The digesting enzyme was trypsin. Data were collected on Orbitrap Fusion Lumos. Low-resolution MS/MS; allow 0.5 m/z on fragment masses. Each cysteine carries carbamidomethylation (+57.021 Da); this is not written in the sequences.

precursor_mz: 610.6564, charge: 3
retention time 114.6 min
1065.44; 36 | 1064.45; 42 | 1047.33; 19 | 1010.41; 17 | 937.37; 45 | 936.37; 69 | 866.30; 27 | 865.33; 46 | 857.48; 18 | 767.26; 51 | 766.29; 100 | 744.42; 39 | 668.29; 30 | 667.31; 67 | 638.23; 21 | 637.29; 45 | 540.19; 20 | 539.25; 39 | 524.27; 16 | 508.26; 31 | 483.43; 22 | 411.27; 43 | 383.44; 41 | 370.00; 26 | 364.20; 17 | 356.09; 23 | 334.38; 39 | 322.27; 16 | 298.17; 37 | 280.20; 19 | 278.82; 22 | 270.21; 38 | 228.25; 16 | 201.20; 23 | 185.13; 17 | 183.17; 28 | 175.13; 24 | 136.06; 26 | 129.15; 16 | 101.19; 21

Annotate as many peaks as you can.
175.13 -> y1, 322.27 -> y2, 508.26 -> y3, 637.29 -> y4, 766.29 -> y5, 865.33 -> y6, 936.37 -> y7, 1064.45 -> y8, 185.13 -> b2, 298.17 -> b3, 411.27 -> b4, 539.25 -> b5, 667.31 -> b6, 483.43 -> b9^2, 280.20 -> b3-H2O, 270.21 -> a3, 383.44 -> b7^2 or y5^2, 638.23 -> y4 isotope, 668.29 -> b6 isotope, 767.26 -> y5 isotope, 866.30 -> y6 isotope, 937.37 -> y7 isotope, 1065.44 -> y8 isotope

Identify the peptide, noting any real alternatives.
PSIIQQVQAVEEWFR (0.99)

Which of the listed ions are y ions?
y1, y2, y3, y4, y5, y6, y7 and y8.

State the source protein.
Uncharacterized protein (SPN3US_0228, G5DEX1), residues 2 to 16.

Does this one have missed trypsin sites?
Missed sites: 0.

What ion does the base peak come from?
Assignment for m/z 766.29: y5, i.e. the last 5 residues (EEWFR), charge 1+.